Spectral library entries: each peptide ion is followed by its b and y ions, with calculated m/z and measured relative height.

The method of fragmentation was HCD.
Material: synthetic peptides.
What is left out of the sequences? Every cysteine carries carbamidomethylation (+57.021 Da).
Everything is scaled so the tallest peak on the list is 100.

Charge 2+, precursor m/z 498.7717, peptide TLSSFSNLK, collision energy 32
147.113	3	y1
215.139	27	b2
260.197	3	y2
302.171	3	b3
374.240	5	y3
461.272	10	y4
608.340	12	y5
695.372	15	y6
782.404	100	y7
895.488	3	y8

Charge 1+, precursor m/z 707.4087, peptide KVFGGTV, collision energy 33
219.134	27	y2
228.171	19	b2
276.155	16	y3
375.239	64	b3
432.261	21	b4
480.245	100	y5
489.282	39	b5
579.314	18	y6
590.330	45	b6

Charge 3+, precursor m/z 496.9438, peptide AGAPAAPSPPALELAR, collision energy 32
129.066	36	b2
175.119	18	y1
200.103	22	b3
246.156	6	y2
297.156	8	b4
301.187	2	y5^2+
359.240	16	y3
368.193	10	b5
385.232	12	y7^2+
433.758	10	y8^2+
439.230	12	b6
488.283	33	y4
561.319	2	y11^2+
601.367	33	y5
623.315	2	b8
672.404	30	y6
769.457	100	y7
866.509	5	y8
953.541	2	y9
1050.594	11	y10

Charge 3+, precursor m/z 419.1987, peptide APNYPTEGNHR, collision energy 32
156.593	6	y2^2+
169.097	13	b2
175.119	39	y1
213.614	2	y3^2+
242.125	9	y4^2+
283.140	11	b3
306.646	2	y5^2+
312.178	17	y2
357.170	14	y6^2+
405.696	98	y7^2+
426.221	13	y3
446.203	12	b4
483.242	81	y4
487.228	18	y8^2+
544.249	4	y9^2+
612.285	66	y5
644.304	1	b6
713.333	66	y6
810.385	100	y7
973.449	2	y8
1087.492	4	y9

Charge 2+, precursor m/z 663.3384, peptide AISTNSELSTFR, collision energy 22
175.119	9	y1
185.128	100	b2
272.160	30	b3
322.187	12	y2
373.208	5	b4
423.235	20	y3
477.238	8	y8^2+
487.251	10	b5
510.267	52	y4
527.762	10	y9^2+
571.278	95	y10^2+
574.283	5	b6
623.351	37	y5
627.820	10	y11^2+
703.326	7	b7
752.394	22	y6
816.410	6	b8
839.426	34	y7
903.442	2	b9
953.469	32	y8
1054.516	23	y9
1141.548	95	y10

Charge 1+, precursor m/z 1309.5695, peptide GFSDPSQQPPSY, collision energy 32
182.081	1	y1
205.097	2	b2
269.113	4	y2
292.129	1	b3
366.166	25	y3
407.156	2	b4
463.219	100	y4
504.209	5	b5
591.241	2	b6
719.299	6	b7
847.358	10	b8
903.421	2	y8